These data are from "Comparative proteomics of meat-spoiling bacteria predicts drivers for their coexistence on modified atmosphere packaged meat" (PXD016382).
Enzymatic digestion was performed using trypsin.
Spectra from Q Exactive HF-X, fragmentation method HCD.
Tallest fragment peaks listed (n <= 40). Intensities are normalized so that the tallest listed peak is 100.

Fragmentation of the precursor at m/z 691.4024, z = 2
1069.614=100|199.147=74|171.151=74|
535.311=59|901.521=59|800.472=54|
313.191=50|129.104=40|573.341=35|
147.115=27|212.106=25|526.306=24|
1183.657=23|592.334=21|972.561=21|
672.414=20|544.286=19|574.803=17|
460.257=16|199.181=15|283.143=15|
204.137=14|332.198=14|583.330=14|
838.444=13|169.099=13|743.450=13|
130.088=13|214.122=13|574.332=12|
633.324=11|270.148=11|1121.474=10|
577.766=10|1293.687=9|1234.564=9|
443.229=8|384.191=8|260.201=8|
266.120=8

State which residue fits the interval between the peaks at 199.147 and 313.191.
Observed difference: 114.044. Matching residue: asparagine (N). Residue mass: 114.043.

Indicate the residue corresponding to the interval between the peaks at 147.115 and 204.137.
With a residue mass of 57.021, glycine (G) matches the gap of 57.022.

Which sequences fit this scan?
VVNPATGAVLQQGK (0.99)

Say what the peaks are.
y1-H2O+ (129.104) | y1-NH3+ (130.088) | y1+ (147.115) | internal-PA (169.099) | a2+ (171.151) | b2+ (199.147) | y2+ (204.137) | internal-NP (212.106) | internal-VN (214.122) | internal-PAT (270.148) | internal-NPA (283.143) | b3+ (313.191) | y3+ (332.198) | internal-NPAT (384.191) | y4-NH3+ (443.229) | y4+ (460.257) | y11-H2O++ (526.306) | y11++ (535.311) | y5+ (573.341) | y12-H2O++ (583.330) | y12++ (592.334) | y6+ (672.414) | y7+ (743.450) | y8+ (800.472) | y9+ (901.521) | y10+ (972.561) | y11+ (1069.614) | y12+ (1183.657)

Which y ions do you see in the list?
y1, y2, y3, y4, y5, y6, y7, y8, y9, y10, y11 and y12.

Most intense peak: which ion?
Ion y11+ is the peak at m/z 1069.614: the last 11 residues (PATGAVLQQGK), charge 1+.

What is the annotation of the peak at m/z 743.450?
The peak at m/z 743.450 belongs to y7+, i.e. the last 7 residues (AVLQQGK), charge 1+.

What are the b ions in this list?
b2 and b3.